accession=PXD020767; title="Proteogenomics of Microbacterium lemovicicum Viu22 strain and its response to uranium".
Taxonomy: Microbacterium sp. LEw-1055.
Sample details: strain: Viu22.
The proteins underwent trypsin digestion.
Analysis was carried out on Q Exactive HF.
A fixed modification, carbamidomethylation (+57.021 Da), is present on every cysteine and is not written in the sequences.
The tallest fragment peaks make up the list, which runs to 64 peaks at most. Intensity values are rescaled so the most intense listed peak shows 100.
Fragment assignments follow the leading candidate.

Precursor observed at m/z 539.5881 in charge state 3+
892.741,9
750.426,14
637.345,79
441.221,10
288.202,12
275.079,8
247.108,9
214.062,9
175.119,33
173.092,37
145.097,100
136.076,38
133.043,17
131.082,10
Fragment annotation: y1 (175.119) | y3 (441.221) | y5 (637.345) | y6 (750.426) | b2 (173.092) | a2 (145.097) | internal-CN (275.079) | C(cam) immonium (133.043) | Y immonium (136.076)
Rank 1: TAEYCNQLPVHER
P(correct): 90%
Modified residues: only the fixed ones; Calculated mass: 1615.7413 Da; Error: +0.7 ppm; Bonds covered: 5 of 12; Observed mass: 1615.742 Da; Order not shown by the fragments: T1-A2, E3-Q7, P9-V10, H11-E12